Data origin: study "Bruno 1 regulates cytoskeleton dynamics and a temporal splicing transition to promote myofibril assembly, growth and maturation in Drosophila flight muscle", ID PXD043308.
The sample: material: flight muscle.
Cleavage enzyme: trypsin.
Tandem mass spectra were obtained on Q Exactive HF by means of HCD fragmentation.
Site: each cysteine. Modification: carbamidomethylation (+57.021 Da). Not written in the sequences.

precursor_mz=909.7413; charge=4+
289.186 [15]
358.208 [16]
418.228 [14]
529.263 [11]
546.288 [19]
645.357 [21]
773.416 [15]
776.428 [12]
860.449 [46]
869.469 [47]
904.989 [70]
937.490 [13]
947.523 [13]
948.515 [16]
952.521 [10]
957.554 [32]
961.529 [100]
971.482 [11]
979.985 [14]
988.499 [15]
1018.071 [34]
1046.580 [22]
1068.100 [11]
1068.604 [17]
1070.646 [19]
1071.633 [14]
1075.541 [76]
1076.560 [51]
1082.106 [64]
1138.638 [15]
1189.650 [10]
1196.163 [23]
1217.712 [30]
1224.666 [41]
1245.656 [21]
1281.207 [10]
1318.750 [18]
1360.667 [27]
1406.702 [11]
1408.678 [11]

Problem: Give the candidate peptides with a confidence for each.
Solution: EIGRQAALTRNVLEADALLGAIDGISQSQVQEAAK
Est. probability: 99%

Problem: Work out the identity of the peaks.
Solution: 289.186 y3; 418.228 y4; 529.263 y5-NH3; 546.288 y5; 645.357 y6; 773.416 y7; 776.428 b14^2+; 860.449 y8; 869.469 b16^2+; 904.989 b17^2+; 952.521 b18-H2O^2+; 961.529 b18^2+; 971.482 y9-NH3; 988.499 y9; 1018.071 b19^2+; 1046.580 b20^2+; 1075.541 y10; 1082.106 b21^2+; 1138.638 b22^2+; 1196.163 b23^2+; 1224.666 b24^2+; 1245.656 y12; 1281.207 b25^2+; 1360.667 y13

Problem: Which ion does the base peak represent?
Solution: That's b18^2+ at m/z 961.529, in other words the first 18 residues (EIGRQAALTRNVLEADAL), charge 2+.

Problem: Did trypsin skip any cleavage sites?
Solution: Missed sites: 2, after R4 and R10.

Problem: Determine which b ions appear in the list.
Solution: b14, b16, b17, b18, b19, b20, b21, b22, b23, b24 and b25.

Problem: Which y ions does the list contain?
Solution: y3, y4, y5, y6, y7, y8, y9, y10, y12 and y13.